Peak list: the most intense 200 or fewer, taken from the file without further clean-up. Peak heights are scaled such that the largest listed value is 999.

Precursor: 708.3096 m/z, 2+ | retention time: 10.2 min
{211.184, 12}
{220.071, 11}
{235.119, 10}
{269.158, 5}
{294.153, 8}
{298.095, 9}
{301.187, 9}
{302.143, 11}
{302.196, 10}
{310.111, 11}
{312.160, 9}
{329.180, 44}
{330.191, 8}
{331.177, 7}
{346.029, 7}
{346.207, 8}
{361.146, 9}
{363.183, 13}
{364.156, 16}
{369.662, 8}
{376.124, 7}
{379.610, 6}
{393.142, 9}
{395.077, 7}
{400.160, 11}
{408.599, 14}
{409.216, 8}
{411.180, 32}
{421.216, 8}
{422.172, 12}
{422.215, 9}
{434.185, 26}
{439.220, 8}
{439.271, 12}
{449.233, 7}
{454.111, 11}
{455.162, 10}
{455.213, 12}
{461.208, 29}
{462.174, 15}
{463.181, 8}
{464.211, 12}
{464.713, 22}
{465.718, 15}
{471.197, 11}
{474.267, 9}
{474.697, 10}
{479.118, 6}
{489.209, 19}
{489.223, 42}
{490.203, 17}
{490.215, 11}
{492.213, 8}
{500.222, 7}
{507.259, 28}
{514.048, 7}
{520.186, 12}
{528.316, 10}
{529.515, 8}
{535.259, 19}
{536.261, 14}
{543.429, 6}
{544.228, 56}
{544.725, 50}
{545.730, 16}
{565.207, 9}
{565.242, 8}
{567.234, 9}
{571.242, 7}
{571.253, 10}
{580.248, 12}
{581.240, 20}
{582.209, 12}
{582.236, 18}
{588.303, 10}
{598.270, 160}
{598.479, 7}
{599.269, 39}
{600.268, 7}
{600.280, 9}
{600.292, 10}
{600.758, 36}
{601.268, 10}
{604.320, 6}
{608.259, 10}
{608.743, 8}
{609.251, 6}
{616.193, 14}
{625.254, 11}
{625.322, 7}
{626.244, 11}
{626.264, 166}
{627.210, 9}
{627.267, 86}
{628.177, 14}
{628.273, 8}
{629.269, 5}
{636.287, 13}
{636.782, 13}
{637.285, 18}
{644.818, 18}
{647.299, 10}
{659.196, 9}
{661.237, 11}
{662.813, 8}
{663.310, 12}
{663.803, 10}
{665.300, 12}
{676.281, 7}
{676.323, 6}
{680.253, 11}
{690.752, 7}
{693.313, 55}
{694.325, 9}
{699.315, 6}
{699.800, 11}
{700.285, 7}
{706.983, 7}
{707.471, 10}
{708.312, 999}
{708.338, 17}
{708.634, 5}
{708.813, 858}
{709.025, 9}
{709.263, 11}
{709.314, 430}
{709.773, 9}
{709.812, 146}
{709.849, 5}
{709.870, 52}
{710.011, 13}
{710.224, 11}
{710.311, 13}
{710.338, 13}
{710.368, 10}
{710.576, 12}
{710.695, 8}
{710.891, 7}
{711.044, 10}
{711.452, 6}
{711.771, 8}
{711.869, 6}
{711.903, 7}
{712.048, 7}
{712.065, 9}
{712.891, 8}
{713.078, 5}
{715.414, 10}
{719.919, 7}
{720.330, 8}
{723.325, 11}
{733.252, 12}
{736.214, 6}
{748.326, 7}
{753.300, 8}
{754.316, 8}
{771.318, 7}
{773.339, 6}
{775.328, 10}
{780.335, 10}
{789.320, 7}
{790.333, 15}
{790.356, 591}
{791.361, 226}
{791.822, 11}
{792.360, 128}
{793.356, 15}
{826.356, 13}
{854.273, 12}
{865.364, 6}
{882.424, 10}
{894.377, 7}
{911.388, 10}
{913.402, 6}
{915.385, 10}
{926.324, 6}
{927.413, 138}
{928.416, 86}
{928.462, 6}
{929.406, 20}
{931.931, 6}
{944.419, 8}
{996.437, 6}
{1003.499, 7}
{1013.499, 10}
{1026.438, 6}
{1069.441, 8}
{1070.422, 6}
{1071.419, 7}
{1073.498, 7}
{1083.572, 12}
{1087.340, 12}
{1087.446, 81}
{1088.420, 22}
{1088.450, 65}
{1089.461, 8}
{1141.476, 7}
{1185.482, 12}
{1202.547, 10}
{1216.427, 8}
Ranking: {"SGAIC(cam)HPGFC(cam)PGR": "99%"}
Calculated monoisotopic mass: 1414.6234 Da | Precursor error: -13.3 ppm | Explained intensity: 32% | Bond coverage: 7 of 12 | Observed mass: 1414.605 Da
Marked peaks: 790.36 -> y7, 791.36 -> y7 13C, 626.26 -> b6, 927.41 -> b9, 792.36 -> y7 13C2, 627.27 -> b6 13C, 928.42 -> b9 13C, 1087.45 -> b10, 1088.45 -> b10 13C, 544.23 -> b10++, 693.31 -> y6, 544.73 -> b10++ 13C, 329.18 -> b4, 489.22 -> y4, 411.18 -> int(IC(cam)H), 489.21 -> b5, 793.36 -> y7 13C3, 636.29 -> y5, 464.21 -> b9++, 455.21 -> b9-H2O++, 490.22 -> b5 13C, 699.80 -> p-NH3++, 471.20 -> b5-H2O, 723.33 -> b7, 780.34 -> b8, 608.26 -> b6-H2O, 235.12 -> int(HP), 298.10 -> int(C(cam)H), 301.19 -> a4, 628.27 -> b6 13C2, 1089.46 -> b10 13C2, 1069.44 -> b10-H2O, 1071.42 -> y9-NH3 13C, 676.28 -> y6-NH3, 1070.42 -> y9-NH3, 699.32 -> p-H2O++, 773.34 -> y7-NH3

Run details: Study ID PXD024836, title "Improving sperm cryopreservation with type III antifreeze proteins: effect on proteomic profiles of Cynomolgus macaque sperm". The sample: organism: Macaca fascicularis; material: sperm. The proteins were cleaved with trypsin. MS used: timsTOF Pro.